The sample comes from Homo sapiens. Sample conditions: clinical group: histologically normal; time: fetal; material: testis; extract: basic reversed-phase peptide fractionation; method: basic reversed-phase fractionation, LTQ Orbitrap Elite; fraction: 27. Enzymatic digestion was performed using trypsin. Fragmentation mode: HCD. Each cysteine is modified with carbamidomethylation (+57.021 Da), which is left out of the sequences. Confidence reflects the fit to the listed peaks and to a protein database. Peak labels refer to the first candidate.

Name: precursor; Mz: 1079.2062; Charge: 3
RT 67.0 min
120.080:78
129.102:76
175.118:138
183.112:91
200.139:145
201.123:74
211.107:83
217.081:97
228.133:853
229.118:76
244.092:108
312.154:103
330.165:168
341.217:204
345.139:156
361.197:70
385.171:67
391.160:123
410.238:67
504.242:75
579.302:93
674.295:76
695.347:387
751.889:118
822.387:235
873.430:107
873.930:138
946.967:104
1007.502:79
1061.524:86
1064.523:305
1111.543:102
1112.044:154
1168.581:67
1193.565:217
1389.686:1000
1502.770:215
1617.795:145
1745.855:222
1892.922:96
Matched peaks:
m/z 120.080: F immonium
m/z 175.118: y1
m/z 183.112: internal-LS-H2O
m/z 200.139: a2
m/z 201.123: internal-LS
m/z 211.107: b2-NH3
m/z 217.081: internal-SE
m/z 228.133: b2
m/z 229.118: internal-DI
m/z 244.092: internal-GAD
m/z 312.154: internal-LSE-H2O
m/z 330.165: internal-LSE
m/z 341.217: b3
m/z 345.139: internal-SEQ
m/z 361.197: y2
m/z 391.160: internal-FGAD
m/z 410.238: b4-H2O
m/z 579.302: y4
m/z 695.347: y13 2+
m/z 751.889: y14 2+
m/z 822.387: y7
m/z 873.430: y17 2+
m/z 873.930: y17 2+ M+1
m/z 946.967: y18 2+
m/z 1007.502: y9
m/z 1064.523: y10
m/z 1111.543: y21 2+
m/z 1112.044: y21 2+ M+1
m/z 1193.565: y11
m/z 1389.686: y13
m/z 1502.770: y14
m/z 1617.795: y15
m/z 1745.855: y17
m/z 1892.922: y18
Candidate: INLSEQTDITDLFGADLPVEGGKGGEFAWR
Certainty: secure
Also possible: -
Mods: none
Calculated monoisotopic mass: 3234.5833 Da
Cleavages seen: 15 of 29
Neutral mass: 3234.597 Da